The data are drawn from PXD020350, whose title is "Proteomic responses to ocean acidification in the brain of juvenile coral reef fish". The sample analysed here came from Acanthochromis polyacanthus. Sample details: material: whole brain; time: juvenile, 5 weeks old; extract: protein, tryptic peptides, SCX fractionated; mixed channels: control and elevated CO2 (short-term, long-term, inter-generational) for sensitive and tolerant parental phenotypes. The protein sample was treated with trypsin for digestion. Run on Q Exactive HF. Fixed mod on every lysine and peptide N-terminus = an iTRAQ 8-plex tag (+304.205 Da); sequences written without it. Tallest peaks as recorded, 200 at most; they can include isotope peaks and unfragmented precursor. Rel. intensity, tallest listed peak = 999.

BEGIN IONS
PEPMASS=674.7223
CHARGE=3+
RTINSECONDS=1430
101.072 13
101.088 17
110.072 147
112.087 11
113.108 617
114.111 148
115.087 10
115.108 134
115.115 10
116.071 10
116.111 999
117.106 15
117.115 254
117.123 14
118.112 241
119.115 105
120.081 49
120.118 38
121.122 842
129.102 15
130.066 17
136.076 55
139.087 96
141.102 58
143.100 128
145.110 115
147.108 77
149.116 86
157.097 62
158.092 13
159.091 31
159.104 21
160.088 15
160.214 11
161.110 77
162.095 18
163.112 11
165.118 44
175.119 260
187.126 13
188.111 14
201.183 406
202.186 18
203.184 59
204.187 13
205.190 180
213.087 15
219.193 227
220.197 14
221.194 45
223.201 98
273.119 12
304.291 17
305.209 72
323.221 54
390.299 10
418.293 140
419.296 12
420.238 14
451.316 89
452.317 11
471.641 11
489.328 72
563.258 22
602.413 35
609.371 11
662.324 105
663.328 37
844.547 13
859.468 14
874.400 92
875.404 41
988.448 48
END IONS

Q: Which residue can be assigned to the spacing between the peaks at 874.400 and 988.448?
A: A difference of 114.048 is observed; it matches asparagine (N), residue mass 114.043.

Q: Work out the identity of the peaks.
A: 112.09 (immonium R-NH3), 113.11 (reporter), 114.11 (reporter), 115.11 (reporter), 115.12 (reporter), 116.11 (reporter), 117.11 (reporter), 117.12 (reporter), 118.11 (reporter), 119.12 (reporter), 120.12 (reporter), 121.12 (reporter), 158.09 (y1-NH3), 159.09 (immonium W), 175.12 (y1), 273.12 (y2-NH3), 305.21 (whole tag), 390.30 (a1), 418.29 (b1), 419.30 (b1 isotope), 489.33 (b2), 563.26 (y4), 602.41 (b3), 662.32 (y5), 663.33 (y5 isotope), 874.40 (y7), 875.40 (y7 isotope), 988.45 (y8)

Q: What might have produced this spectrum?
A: LALKNPDVSWDR
Certainty: near certain
Not ruled out: none

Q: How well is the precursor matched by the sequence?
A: Calculation gives m/z 674.7246, hence an error of -3.4 ppm.

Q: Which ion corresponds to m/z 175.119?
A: The signal at m/z 175.119 corresponds to y1, namely the last residue (R), charge 1+.

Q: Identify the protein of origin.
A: Cytochrome c oxidase subunit NDUFA4 (A0A3Q1FLI6), residues 39 to 50.